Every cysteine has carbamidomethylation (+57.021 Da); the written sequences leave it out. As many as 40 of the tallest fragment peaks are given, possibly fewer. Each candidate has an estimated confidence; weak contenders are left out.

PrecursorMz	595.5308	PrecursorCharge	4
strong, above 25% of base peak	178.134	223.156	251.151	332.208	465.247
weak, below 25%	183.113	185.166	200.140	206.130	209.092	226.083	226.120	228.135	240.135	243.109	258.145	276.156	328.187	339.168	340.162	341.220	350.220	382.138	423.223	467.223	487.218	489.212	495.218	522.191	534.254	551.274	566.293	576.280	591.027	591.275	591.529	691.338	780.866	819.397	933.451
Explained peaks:
| m/z | ion |
|---|---|
| 200.140 | internal NL-28 |
| 223.156 | a(2) |
| 226.120 | internal PQ |
| 228.135 | internal NL |
| 243.109 | internal QN |
| 251.151 | b(2) |
| 258.145 | y(2)-18 |
| 276.156 | y(2) |
| 328.187 | internal LVD |
| 332.208 | b(3)-18 |
| 340.162 | internal PQN |
| 341.220 | internal NLI |
| 350.220 | b(3) |
| 423.223 | y(3) |
| 465.247 | b(4) |
| 467.223 | b(8)^2+ |
| 534.254 | y(4)-17 |
| 551.274 | y(4) |
| 576.280 | b(5)-18 |
| 591.027 | parent-18^4+ |
| 591.275 | parent-17^4+ |
| 591.529 | parent-17^4+ 13C |
| 691.338 | b(6) |
| 780.866 | y(12)^2+ |
| 819.397 | b(7) |
| 933.451 | b(8) |
Candidate: HLVDEPQNLIKQNCDQFEK and an aluminium ion in place of three protons (+23.958 Da), position not fixed by the fragments [fairly confident]
From protein: Albumin (ALB, P02769)
Residues: 402-420
Neutral mass: 2378.094 Da

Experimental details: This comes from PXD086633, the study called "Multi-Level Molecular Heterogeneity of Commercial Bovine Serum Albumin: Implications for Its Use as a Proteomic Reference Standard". The origin of the sample is Bos taurus. Recorded for this sample: material: commercial serum albumin preparation; commercial source: VWR; extract: reduced, carbamidomethylated, trypsin digest. Proteins were proteolysed with trypsin. Acquisition: HCD on Q Exactive.